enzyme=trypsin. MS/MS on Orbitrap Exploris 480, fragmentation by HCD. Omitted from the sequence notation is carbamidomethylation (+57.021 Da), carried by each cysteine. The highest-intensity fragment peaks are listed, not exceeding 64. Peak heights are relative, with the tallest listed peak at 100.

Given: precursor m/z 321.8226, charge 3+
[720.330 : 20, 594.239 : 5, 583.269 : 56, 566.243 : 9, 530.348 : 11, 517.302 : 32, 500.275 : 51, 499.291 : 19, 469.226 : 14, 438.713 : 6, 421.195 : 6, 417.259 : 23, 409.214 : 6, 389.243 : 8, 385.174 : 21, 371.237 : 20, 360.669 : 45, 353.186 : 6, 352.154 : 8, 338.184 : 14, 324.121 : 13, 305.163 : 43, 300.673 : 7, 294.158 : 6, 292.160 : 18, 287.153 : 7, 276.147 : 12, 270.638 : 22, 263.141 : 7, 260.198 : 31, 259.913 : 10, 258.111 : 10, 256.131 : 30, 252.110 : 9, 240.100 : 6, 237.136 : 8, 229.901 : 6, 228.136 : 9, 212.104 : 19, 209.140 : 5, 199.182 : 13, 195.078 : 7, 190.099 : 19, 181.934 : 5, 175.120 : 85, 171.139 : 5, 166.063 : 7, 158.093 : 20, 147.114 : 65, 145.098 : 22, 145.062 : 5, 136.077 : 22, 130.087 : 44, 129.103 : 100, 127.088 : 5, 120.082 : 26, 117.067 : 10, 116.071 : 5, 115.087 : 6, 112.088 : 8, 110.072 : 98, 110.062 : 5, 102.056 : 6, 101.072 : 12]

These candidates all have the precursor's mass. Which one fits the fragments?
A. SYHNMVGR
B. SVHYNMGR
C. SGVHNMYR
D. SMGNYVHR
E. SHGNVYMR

SGVHNMYR, listed as C. b and y ions matched to peaks: 2 for A, 2 for B, 8 for C, 2 for D and 3 for E.

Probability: 0.99
Labelled peaks: y(1) (175.120), y(2) (338.184), y(3) (469.226), y(4) (583.269), y(5) (720.330), y(5)^2 (360.669), y(7)^2 (438.713), b(2) (145.062), y(1)-17 (158.093), y(4)-17 (566.243), y(5)-17^2 (352.154), a(2) (117.067), GVH internal (294.158), imm(H) (110.072), imm(R-17) (112.088), imm(Y) (136.077)